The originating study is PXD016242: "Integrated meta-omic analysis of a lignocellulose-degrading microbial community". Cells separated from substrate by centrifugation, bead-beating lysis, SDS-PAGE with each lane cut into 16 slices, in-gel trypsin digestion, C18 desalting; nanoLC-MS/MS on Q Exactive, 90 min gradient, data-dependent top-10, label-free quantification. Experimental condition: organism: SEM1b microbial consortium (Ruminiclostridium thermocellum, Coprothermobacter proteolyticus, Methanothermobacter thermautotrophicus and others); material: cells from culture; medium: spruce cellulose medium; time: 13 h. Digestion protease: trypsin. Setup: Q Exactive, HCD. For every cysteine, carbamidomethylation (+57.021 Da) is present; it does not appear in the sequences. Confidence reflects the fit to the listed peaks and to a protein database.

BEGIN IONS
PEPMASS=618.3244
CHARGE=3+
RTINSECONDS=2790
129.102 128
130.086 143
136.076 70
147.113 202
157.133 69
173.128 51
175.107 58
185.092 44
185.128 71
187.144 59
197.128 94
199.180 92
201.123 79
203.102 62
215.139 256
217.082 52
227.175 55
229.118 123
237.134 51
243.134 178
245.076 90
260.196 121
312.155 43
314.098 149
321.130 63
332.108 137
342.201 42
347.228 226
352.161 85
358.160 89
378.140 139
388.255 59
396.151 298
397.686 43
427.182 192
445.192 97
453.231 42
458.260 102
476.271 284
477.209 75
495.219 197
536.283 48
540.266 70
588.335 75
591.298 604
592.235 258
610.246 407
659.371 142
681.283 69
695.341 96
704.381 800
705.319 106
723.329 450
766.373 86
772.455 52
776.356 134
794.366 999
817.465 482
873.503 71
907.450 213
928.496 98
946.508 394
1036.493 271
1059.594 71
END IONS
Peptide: EEHVDIAIEILDESIK
Assignment confidence: 99%
Modified residues: none | Chemical formula: C81H133N19O30 | Mass error: +2.6 ppm | Matched intensity: 87% | Backbone bonds with an ion: 13 of 15 | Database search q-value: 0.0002 | Species: Coprothermobacter proteolyticus | Neutral mass: 1851.951 Da | Residues the ladder does not order: E1-H3
Identified fragments: {"129.102": "y1-H2O", "130.086": "y1-NH3", "147.113": "y1", "157.133": "int. IA-CO", "173.128": "int. SI-CO", "185.128": "int. IA", "199.180": "int. IL-CO", "201.123": "int. SI", "215.139": "int. IE-CO", "217.082": "int. ES", "227.175": "int. IL", "229.118": "int. DI", "237.134": "int. HV", "243.134": "int. IE", "245.076": "int. DE", "260.196": "y2", "314.098": "int. DES-H2O", "332.108": "int. DES", "342.201": "int. ILD", "347.228": "y3", "352.161": "int. HVD", "358.160": "int. LDE", "378.140": "b3-H2O", "396.151": "b3", "397.686": "b7++", "445.192": "int. LDES", "458.260": "y4-H2O", "476.271": "y4", "477.209": "b4-H2O", "495.219": "b4", "591.298": "y5", "592.235": "b5-H2O", "610.246": "b5", "704.381": "y6", "705.319": "b6-H2O", "723.329": "b6", "766.373": "a7", "776.356": "b7-H2O", "794.366": "b7", "817.465": "y7", "907.450": "b8", "928.496": "y8-H2O", "946.508": "y8", "1036.493": "b9", "1059.594": "y9"}